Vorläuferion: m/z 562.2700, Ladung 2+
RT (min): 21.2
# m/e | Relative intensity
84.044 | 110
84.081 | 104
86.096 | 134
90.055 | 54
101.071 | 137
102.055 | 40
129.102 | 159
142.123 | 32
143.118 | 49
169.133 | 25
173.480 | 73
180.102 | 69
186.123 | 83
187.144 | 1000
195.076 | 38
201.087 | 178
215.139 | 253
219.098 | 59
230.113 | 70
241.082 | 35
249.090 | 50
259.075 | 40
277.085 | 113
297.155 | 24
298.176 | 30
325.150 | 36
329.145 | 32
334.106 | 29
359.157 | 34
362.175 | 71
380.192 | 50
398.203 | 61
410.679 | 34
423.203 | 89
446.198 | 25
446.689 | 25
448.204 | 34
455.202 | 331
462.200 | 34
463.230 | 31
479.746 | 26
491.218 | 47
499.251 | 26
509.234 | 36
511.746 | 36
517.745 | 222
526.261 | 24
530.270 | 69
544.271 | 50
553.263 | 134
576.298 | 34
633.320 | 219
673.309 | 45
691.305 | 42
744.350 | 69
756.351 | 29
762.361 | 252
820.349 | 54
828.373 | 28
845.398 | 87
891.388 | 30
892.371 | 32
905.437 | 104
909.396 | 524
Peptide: TLM[Oxidation]EGKTQEA (high, 99%)
PTMs: oxidation on M3 | Monoisotopic mass: 1122.5227 Da | Precursor error: +2.5 ppm | Bonds covered: 8 of 9 | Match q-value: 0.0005 | From protein: Tetratricopeptide repeat protein 21B (TTC21B, Q7Z4L5) | Precursor neutral mass: 1122.525 Da
Annotated peaks: 90.055 y1 +A | 219.098 y2 +E | 448.204 y4 +TQ | 576.298 y5 +K | 633.320 y6 +G | 762.361 y7 +E | 909.396 y8 +M[Oxidation] | 455.202 y8++ | 511.746 y9++ +L | 215.139 b2 +TL | 362.175 b3 +M[Oxidation] | 491.218 b4 +E | 905.437 b8 | 517.745 b9++ +E | 201.087 y2-H2O | 329.145 y3-H2O | 744.350 y7-H2O | 845.398 y8-CH4SO | 891.388 y8-H2O | 892.371 y8-NH3 | 423.203 y8-CH4SO++ | 446.198 y8-H2O++ | 446.689 y8-NH3++ | 479.746 y9-CH4SO++ | 298.176 b3-CH4SO | 380.192 b7-H2O++ | 509.234 b9-NH3++ | 187.144 a2 | 530.270 p-CH4SO++ | 553.263 p-H2O++ | 186.123 internal GK | 230.113 internal TQ | 249.090 internal M[Oxidation]E-CO | 259.075 internal M[Oxidation]E-H2O | 277.085 internal M[Oxidation]E | 334.106 internal M[Oxidation]EG | 359.157 internal TQE | 462.200 internal M[Oxidation]EGK | 84.044 imm(E-H2O) | 84.081 imm(K-NH3) | 86.096 imm(L/I) | 101.071 imm(Q) | 102.055 imm(E)

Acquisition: The material is from Homo sapiens. Recorded for this sample: run type: fraction series; strain: SK-N-MC expressing HLA-A*02:01; material: cells; health: Ewing sarcoma; treatment: interferon gamma; dose: 100 IU/mL; time: 24 h; extract: HLA class I peptides (bb7.2 immunoprecipitation); fraction: 10. The spectra come from peptides that were not subjected to protease digestion. Run on Orbitrap Fusion, fragmented with HCD.